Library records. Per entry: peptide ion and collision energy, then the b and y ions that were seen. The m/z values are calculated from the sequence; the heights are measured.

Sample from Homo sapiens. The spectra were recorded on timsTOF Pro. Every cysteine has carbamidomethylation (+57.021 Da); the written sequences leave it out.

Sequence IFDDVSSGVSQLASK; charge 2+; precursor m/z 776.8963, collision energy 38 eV
* 234.145 57 [y2+]
* 261.160 60 [b2+]
* 305.182 66 [y3+]
* 376.187 42 [b3+]
* 418.266 83 [y4+]
* 491.214 55 [b4+]
* 546.325 40 [y5+]
* 590.282 100 [b5+]
* 633.357 58 [y6+]
* 677.314 46 [b6+]
* 732.425 49 [y7+]
* 764.346 50 [b7+]
* 789.446 93 [y8+]
* 821.368 40 [b8+]
* 876.479 95 [y9+]
* 963.511 33 [y10+]
* 1062.579 32 [y11+]
* 1177.606 58 [y12+]
* 1248.611 32 [b12+]
* 1292.633 85 [y13+]

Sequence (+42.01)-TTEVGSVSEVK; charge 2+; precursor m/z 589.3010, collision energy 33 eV
* 246.181 67 [y2+]
* 374.156 49 [b3+]
* 473.224 47 [b4+]
* 561.324 50 [y5+]
* 617.278 55 [b6+]
* 705.378 92 [y7+]
* 804.446 100 [y8+]
* 933.489 36 [y9+]
* 1034.536 67 [y10+]

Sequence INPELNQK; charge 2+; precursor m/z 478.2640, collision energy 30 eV
* 228.134 18 [b2+]
* 389.214 36 [y3+]
* 454.230 35 [b4+]
* 502.298 56 [y4+]
* 631.341 26 [y5+]
* 681.357 28 [b6+]
* 728.394 100 [y6+]
* 842.437 22 [y7+]